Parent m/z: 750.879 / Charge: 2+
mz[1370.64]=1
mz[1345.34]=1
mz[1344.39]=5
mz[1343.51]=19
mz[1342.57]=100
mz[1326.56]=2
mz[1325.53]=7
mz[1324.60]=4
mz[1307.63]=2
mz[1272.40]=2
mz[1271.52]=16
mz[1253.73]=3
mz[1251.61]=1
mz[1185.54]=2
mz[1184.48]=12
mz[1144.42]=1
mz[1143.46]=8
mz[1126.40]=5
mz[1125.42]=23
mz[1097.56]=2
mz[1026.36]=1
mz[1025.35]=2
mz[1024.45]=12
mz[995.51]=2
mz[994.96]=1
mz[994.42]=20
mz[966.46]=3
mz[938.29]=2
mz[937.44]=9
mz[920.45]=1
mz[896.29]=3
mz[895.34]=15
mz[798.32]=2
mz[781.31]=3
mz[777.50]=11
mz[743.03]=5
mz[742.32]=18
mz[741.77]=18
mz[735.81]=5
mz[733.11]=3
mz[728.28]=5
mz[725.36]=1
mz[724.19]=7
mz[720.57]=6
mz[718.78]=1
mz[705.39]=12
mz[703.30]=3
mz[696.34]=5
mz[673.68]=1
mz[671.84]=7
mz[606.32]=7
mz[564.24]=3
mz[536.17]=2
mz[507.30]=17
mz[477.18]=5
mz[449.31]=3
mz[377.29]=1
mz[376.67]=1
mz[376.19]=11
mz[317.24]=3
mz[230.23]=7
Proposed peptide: (+229.16)-SC(+57.02)SC(+57.02)GNVMK(+229.16)
Match confidence: 0.99
Modifications: a TMT 6/10/11-plex tag on the N-terminus, carbamidomethylation on C2, carbamidomethylation on C4 and a TMT 6/10/11-plex tag on K9
Intensity explained: 45%
Bonds covered: 8 of 8
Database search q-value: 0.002
From protein: Large ribosomal subunit protein bL31 (rpmE, P0A7N0)
Position in protein: 15-23
Specificity: one end was not made by the enzyme
Order not fixed by the main ion series: none
Interpreted peaks: 317.24 -> b1 | 376.19 -> y1 | 449.31 -> a2 | 477.18 -> b2 | 507.30 -> y2 | 536.17 -> a3 | 564.24 -> b3 | 606.32 -> y3 | 696.34 -> a4 | 703.30 -> y4-NH3 | 724.19 -> b4 | 725.36 -> b4+i | 741.77 -> prec-H2O²⁺ | 777.50 -> y5 | 781.31 -> b5 | 895.34 -> b6 | 896.29 -> b6+i | 937.44 -> y6 | 938.29 -> y6+i | 966.46 -> a7 | 994.42 -> b7 | 1024.45 -> y7 | 1025.35 -> y7+i | 1125.42 -> b8 | 1126.40 -> b8+i | 1184.48 -> y8 | 1185.54 -> y8+i

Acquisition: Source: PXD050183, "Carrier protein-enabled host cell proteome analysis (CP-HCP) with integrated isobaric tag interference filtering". Organism(s): Escherichia coli. The digesting enzyme was trypsin. The peptide ions were fragmented by CID; the mass spectrometer was Orbitrap Fusion. MS2 resolution: low (0.5 m/z tolerance).